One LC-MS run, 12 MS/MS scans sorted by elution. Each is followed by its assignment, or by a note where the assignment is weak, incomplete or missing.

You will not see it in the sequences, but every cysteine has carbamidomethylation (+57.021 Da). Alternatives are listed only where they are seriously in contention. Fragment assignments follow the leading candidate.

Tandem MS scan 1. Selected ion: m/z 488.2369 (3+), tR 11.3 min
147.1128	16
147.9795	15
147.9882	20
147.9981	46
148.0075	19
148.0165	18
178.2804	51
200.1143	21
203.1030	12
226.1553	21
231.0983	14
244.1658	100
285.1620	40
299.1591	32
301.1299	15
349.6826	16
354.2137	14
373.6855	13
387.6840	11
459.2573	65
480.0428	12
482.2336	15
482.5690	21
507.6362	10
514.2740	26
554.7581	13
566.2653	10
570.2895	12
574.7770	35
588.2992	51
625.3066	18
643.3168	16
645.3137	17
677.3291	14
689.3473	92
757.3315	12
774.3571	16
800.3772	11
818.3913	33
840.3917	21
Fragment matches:
147.11: y1+ +K
244.17: y2+ +P
459.26: y4+ +SQ
588.30: y5+ +E
689.35: y6+ +T
818.39: y7+ +E
200.11: b1+ +(carb)-R
514.27: b4+ +KGE
645.31: b5+ +M
774.36: b6+ +E
387.68: b6++
226.16: y2-H2O+
354.21: y3-H2O+
570.29: y5-H2O+
800.38: y7-H2O+
757.33: b6-NH3+
482.23: parent-H2O+++
203.10: int(ET-CO)
231.10: int(ET)
482.57: parent-H2O+++ isotope
Likeliest peptide: (carb)-RKGEMETESQPK (0.80)
Precursor neutral mass: 1461.689 Da

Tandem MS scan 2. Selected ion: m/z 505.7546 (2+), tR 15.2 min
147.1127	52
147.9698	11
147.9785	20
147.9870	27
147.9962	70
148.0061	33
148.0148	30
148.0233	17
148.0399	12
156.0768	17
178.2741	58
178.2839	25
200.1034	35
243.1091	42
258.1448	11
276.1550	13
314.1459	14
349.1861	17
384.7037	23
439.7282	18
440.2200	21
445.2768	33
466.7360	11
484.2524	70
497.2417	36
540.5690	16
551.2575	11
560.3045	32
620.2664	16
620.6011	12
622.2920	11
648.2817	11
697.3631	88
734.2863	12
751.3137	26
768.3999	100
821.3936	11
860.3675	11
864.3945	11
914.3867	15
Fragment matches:
147.11: y1+ +K
445.28: y5+
560.30: y6+ +D
697.36: y7+ +H
349.19: y7++
768.40: y8+ +A
384.70: y8++
243.11: b2+ +(carb)-AQ
314.15: b3+ +A
751.31: b8+
864.39: b9+ +L
439.73: y9-H2O++
440.22: y9-NH3++
734.29: b8-NH3+
497.24: parent-NH3++
200.10: int(QA)
Likeliest peptide: (carb)-AQAHDGAGLK (0.80)
Precursor neutral mass: 1009.495 Da

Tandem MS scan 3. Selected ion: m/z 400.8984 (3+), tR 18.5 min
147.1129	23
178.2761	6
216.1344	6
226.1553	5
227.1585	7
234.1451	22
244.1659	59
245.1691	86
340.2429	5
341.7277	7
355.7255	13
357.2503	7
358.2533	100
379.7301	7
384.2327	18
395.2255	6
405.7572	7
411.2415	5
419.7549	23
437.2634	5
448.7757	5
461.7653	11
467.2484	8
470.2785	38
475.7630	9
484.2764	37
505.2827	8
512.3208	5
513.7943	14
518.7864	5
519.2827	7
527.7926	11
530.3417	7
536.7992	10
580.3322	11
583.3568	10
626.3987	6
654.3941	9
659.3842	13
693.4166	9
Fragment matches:
147.11: y1+ +K
234.15: y2+ +S
484.28: b3+ +(carb)-RRQ
355.73: b5++ +LI
419.75: b6++ +Q
527.79: b8++ +ES
216.13: y2-H2O+
467.25: b3-NH3+
580.33: b4-NH3+
693.42: b5-NH3+
411.24: b6-NH3++
475.76: b7-NH3++
518.79: b8-H2O++
519.28: b8-NH3++
395.23: parent-NH3+++
Likeliest peptide: (carb)-RRQLIQESK (0.70)
Precursor neutral mass: 1199.673 Da

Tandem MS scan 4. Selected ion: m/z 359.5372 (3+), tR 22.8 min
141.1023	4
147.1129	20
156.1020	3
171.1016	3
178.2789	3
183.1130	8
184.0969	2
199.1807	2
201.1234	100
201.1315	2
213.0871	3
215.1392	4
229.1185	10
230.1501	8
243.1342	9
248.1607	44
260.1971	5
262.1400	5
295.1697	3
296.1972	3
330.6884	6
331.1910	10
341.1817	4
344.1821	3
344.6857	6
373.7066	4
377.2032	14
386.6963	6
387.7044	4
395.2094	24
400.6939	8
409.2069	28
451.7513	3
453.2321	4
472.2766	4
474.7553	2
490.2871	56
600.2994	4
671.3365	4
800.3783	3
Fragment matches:
147.11: y1+ +K
260.20: y2+ +L
344.69: b5++
409.21: b6++ +E
295.17: y5-H2O++
453.23: b3-NH3+
600.30: b4-NH3+
671.34: b5-NH3+
800.38: b6-NH3+
400.69: b6-NH3++
Likeliest peptide: (carb)-RRNFAELK (0.30)
Precursor neutral mass: 1075.590 Da

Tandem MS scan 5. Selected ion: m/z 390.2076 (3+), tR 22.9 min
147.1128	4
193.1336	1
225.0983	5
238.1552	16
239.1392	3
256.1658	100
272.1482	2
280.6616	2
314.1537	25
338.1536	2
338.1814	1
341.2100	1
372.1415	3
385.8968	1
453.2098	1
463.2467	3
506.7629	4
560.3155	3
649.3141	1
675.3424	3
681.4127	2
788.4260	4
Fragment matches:
147.11: y1+ +K
560.32: y4+ +QRE
280.66: y4++
675.34: y5+ +D
788.43: y6+ +I
463.25: y7++ +H
506.76: y8++ +S
272.15: y4-NH3++
Likeliest peptide: (carb)-LSHIDQREK (0.40)
Precursor neutral mass: 1167.601 Da

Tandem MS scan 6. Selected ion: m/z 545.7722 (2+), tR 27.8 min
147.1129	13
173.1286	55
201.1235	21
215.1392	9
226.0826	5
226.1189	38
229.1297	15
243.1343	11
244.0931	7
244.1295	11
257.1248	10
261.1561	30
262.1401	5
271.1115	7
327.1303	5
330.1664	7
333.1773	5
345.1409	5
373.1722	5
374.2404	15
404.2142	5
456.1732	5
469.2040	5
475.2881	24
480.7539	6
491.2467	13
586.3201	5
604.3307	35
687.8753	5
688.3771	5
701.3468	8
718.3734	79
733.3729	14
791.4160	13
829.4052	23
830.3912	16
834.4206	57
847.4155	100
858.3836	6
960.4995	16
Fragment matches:
147.11: y1+ +K
262.14: y2+ +D
333.18: y3+ +A
404.21: y4+ +A
491.25: y5+ +S
604.33: y6+ +I
733.37: y7+ +E
834.42: y8+ +T
257.12: b3+ +(carb)-GGV
829.41: b9+
244.13: y2-H2O+
586.32: y6-H2O+
469.20: b5-H2O+
229.13: a3+
330.17: int(VTE)
345.14: int(SAAD)
Likeliest peptide: (carb)-GGVTEISAADK (0.80)
Precursor neutral mass: 1089.530 Da

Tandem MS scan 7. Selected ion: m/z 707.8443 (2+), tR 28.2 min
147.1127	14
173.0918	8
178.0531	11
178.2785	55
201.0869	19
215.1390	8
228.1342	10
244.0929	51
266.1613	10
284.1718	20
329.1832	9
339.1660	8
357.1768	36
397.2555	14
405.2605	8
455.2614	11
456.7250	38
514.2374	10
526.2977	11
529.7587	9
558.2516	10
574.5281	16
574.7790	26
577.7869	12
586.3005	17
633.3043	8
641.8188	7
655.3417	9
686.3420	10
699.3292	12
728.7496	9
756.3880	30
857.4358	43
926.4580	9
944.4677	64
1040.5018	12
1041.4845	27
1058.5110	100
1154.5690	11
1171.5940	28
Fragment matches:
147.11: y1+ +K
284.17: y2+ +H
397.26: y3+ +L
526.30: y4+ +E
655.34: y5+ +E
756.39: y6+ +T
857.44: y7+ +T
944.47: y8+ +S
1058.51: y9+ +N
529.76: y9++
1171.59: y10+ +L
586.30: y10++
244.09: b2+ +(carb)-AE
357.18: b3+ +L
558.25: b5+ +NS
266.16: y2-H2O+
926.46: y8-H2O+
1040.50: y9-H2O+
1041.48: y9-NH3+
1154.57: y10-NH3+
577.79: y10-NH3++
641.82: y11-H2O++
339.17: b3-H2O+
329.18: a3+
699.33: parent-NH3++
228.13: int(LN)
Likeliest peptide: (carb)-AELNSTTEELHK (0.90)
PTMs: carbamylation on the N-terminus
Molecular formula: C58H95N17O24
Error: +0.3 ppm
Bonds covered: 10 of 11
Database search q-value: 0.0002
Precursor neutral mass: 1413.674 Da
Stretches of unproven order: A1-E2

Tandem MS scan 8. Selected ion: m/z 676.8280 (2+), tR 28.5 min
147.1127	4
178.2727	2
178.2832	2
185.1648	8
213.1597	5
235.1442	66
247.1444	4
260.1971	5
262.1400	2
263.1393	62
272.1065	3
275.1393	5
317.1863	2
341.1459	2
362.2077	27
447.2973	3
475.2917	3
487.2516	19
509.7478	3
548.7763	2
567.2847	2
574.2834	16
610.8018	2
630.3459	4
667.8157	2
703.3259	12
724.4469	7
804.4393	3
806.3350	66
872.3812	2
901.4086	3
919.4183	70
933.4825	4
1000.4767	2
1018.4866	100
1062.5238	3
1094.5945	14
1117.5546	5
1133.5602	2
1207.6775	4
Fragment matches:
147.11: y1+ +K
804.44: y6+
933.48: y7+ +E
1062.52: y8+ +E
1133.56: y9+ +A
567.28: y9++
610.80: y10++ +S
272.11: b3-H2O+
Likeliest peptide: MSAEEQLERMK isolated at M+1 (0.80)
Precursor neutral mass: 1351.641 Da (M+1 peak)

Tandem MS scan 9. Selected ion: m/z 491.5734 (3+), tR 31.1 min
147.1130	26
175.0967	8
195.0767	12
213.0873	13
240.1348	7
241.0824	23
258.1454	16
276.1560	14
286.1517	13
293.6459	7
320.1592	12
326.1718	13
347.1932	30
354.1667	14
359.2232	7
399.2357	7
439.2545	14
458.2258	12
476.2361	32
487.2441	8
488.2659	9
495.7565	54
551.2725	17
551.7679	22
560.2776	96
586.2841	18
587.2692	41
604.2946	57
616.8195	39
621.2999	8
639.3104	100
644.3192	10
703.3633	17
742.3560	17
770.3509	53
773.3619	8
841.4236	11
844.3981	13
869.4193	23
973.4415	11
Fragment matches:
147.11: y1+ +K
276.16: y2+ +E
347.19: y3+ +A
476.24: y4+ +E
604.29: y5+ +Q
703.36: y6+ +V
495.76: y8++ +RM
560.28: y9++ +E
616.82: y10++ +I
241.08: b2+ +EE(-h2o)
354.17: b3+ +I
639.31: b5+ +ER
320.16: b5++
770.35: b6+ +M
869.42: b7+ +V
258.15: y2-H2O+
458.23: y4-H2O+
586.28: y5-H2O+
587.27: y5-NH3+
293.65: y5-H2O++
487.24: y8-NH3++
551.27: y9-H2O++
551.77: y9-NH3++
621.30: b5-H2O+
213.09: a2+
326.17: a3+
742.36: a6+
841.42: a7+
286.15: int(ER)
399.24: int(IER)
Likeliest peptide: EE(-h2o)IERMVQEAEK (0.45) or E(-h2o)EIERMVQEAEK (0.45)
The peaks do not settle the modification site.
Precursor neutral mass: 1471.698 Da

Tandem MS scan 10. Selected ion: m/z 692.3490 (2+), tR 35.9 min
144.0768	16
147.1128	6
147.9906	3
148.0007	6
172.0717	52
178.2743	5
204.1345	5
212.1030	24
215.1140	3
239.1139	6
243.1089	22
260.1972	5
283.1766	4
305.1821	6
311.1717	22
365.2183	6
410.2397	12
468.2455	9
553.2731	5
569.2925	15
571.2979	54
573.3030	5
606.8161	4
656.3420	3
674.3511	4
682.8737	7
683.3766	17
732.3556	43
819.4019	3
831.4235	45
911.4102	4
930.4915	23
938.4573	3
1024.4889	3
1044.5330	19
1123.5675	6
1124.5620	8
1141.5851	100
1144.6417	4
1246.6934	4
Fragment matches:
147.11: y1+ +K
204.13: y2+ +G
305.18: y3+ +T
468.25: y4+ +Y
569.29: y5+ +T
732.36: y6+ +Y
831.42: y7+ +V
930.49: y8+ +V
1044.53: y9+ +N
1141.59: y10+ +P
571.30: y10++
606.82: y11++ +A
172.07: b2+ +(carb)-GA
243.11: b3+ +A
553.27: b6+ +PNV
1123.57: y10-H2O+
1124.56: y10-NH3+
144.08: a2+
215.11: a3+
212.10: int(PN)
311.17: int(PNV)
410.24: int(PNVV)
573.30: int(PNVVY)
674.35: int(PNVVYT)
Likeliest peptide: (carb)-GAAPNVVYTYTGK (0.85)
PTMs: carbamylation on the N-terminus
Molecular formula: C62H94N16O20
Error: +0.3 ppm
Bonds covered: 11 of 12
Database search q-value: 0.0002
Precursor neutral mass: 1382.683 Da
Stretches of unproven order: G1-A2

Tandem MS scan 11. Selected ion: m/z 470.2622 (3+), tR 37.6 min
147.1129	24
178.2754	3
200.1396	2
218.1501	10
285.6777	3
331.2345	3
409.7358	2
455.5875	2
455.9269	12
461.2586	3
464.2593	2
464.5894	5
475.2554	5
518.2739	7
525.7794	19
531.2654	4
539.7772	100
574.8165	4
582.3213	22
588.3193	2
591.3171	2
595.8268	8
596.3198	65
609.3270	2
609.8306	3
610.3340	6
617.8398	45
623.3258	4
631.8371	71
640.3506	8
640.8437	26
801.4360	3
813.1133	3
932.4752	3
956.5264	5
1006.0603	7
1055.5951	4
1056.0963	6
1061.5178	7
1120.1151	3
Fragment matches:
147.11: y1+ +K
218.15: y2+ +A
331.23: y3+ +L
591.32: y5+ +ME
285.68: b4++
409.74: b6++ +FT
475.26: b7++ +M
539.78: b8++ +E
596.32: b9++ +L
631.84: b10++ +A
200.14: y2-H2O+
617.84: y10-H2O++
801.44: b6-NH3+
932.48: b7-NH3+
1061.52: b8-NH3+
531.27: b8-NH3++
623.33: b10-NH3++
464.26: parent-H2O+++
464.59: parent-NH3+++
Likeliest peptide: (carb)-ITRRFTMELAK (0.65)
Precursor neutral mass: 1407.765 Da

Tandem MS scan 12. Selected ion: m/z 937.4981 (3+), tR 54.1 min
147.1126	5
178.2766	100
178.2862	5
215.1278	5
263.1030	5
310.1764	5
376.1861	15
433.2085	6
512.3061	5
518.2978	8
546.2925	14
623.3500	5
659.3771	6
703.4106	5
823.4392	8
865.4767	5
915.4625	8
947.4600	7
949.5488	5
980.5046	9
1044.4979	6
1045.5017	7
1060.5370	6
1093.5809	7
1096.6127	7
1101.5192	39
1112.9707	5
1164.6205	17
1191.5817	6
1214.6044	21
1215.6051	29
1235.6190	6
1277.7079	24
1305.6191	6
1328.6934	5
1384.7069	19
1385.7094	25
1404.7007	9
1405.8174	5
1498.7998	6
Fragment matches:
623.35: y5+
865.48: y7+ +IE
980.50: y8+ +D
1093.58: y9+ +L
1164.62: y10+ +A
1277.71: y11+ +L
1405.82: y12+ +K
703.41: y12++
947.46: b7+
1060.54: b8+ +L
1191.58: b9+ +M
1305.62: b10+ +N
1404.70: b11+ +V
823.44: b13++ +KL
Likeliest peptide: QLREYQELMNVKLALDIEIATYR isolated at M+1 (0.90)
PTMs: none
Molecular formula: C125H205N33O38S
Bonds covered: 11 of 22
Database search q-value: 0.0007
Precursor neutral mass: 2809.472 Da (M+1 peak)
Stretches of unproven order: Q1-E7, I17-E18, I19-R23

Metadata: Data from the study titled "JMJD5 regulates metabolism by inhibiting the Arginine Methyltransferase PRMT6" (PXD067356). Species listed for the study: Homo sapiens and Mus musculus. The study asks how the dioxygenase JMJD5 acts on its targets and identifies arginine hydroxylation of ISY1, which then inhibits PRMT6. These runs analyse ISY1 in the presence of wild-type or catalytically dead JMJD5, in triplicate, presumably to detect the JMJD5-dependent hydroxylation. Sample conditions: genotype: JMJD5 wild type. Digestion: trypsin. Data were collected with HCD fragmentation on Orbitrap Fusion Lumos.